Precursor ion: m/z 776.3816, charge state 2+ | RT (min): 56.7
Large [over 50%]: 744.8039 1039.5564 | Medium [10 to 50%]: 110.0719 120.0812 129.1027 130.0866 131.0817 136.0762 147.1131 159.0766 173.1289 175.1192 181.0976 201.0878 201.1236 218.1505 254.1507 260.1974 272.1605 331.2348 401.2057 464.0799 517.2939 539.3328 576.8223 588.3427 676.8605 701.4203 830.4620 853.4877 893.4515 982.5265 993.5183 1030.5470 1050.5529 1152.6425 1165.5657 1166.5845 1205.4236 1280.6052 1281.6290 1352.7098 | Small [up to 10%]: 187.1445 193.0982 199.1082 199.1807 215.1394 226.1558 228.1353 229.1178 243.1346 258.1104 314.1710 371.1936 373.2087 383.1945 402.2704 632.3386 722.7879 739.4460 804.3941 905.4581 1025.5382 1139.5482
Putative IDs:
- GTIDDGYEIAE[Carbamidomethyl]IAK (probable)
Modifications: carbamidomethylation on E11
Bond coverage: 11 of 13
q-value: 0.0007
Protein match: chitinase (chia.2, Q6P006)
Protein positions: 189-202
Protein's organism: Danio rerio
Neutral mass: 1550.749 Da
Stretches of unproven order: G1-T2, I9-A10
Labelled peaks: y2-NH3 (201.1236) | y11 (1280.6052) | b3 (272.1605) | y1 (147.1131) | y7 (830.4620) | b3-H2O (254.1507) | y10 (1165.5657) | y9 (1050.5529) | immonium Y (136.0762) | y2 (218.1505) | y3 (331.2348) | b2 (159.0766) | y1-H2O (129.1027) | y8 (993.5183) | y6 (701.4203) | y4 (517.2939) | a2 (131.0817) | y1-NH3 (130.0866) | internal IAE[Carbamidomethyl] (371.1936) | internal EIA (314.1710)

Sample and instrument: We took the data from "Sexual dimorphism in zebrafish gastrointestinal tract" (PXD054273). In terms of species, the sample is from Danio rerio. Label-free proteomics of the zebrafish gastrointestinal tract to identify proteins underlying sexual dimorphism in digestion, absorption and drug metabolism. Experimental condition: material: gastrointestinal tract. enzyme=trypsin. Instrument and fragmentation method: Q Exactive HF, HCD.